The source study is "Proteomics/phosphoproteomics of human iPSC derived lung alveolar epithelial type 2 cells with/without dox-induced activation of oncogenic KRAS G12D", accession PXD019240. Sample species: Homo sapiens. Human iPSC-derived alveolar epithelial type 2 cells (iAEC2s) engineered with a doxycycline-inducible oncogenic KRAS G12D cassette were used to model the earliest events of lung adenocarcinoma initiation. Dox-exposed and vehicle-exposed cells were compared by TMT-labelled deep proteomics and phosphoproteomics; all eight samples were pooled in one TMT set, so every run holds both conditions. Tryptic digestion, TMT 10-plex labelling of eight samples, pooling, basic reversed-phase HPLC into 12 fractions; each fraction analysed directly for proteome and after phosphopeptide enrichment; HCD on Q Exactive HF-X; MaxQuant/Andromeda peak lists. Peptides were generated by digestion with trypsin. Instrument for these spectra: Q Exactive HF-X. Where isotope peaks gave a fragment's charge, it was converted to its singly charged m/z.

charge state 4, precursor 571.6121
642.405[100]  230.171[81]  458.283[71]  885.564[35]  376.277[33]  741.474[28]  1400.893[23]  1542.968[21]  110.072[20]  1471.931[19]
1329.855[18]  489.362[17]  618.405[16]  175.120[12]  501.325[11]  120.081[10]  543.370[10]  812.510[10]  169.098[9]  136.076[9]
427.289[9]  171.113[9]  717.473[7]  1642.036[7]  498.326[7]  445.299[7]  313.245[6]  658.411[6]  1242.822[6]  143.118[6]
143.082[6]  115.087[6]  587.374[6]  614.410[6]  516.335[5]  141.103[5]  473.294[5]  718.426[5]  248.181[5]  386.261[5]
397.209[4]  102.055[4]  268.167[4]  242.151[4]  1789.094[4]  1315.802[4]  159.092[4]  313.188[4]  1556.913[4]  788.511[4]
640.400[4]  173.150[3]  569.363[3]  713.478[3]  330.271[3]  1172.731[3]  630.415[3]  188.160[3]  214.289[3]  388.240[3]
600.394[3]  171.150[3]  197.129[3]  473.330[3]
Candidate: [TMT6plex]-K[Succinyl]IAVAAASK[TMT6plex]PAVEIK[TMT6plex] 0.90
Molecular formula: C96[13C]12H186N21[15N]3O28 | Calculated mass: 2282.4182 Da | Mass error: +0.5 ppm | Explained intensity: 81% | Cleavages seen: 13 of 14 | Neutral mass: 2282.419 Da | Stretches of unproven order: I2-A3
Assigned peaks: immonium E (102.06), int(AA-CO) (115.09), int(PA-CO) (141.10), int(AA) (143.08), int(AV-CO) (143.12), int(PA) (169.10), int(AV) (171.11), intact tag (230.17), int(AVA) (242.15), int(PAV) (268.17), int(AVAA) (313.19), y1 (376.28), int(PAVE) (397.21), int(SK[TMT6plex]-H2O) (427.29), int(SK[TMT6plex]) (445.30), b1 (458.28), y2 (489.36), int(ASK[TMT6plex]-H2O) (498.33), int(ASK[TMT6plex]) (516.34), a2 (543.37), int(AASK[TMT6plex]) (587.37), y3-H2O (600.39), a3 (614.41), y3 (618.41), b3 (642.41), a4 (713.48), y4 (717.47), b4 (741.47), y5 (788.51), b5 (812.51), y6 (885.56), y7 (1242.82), y8 (1329.86), y9 (1400.89), y10 (1471.93), y11 (1542.97), y12 (1642.04)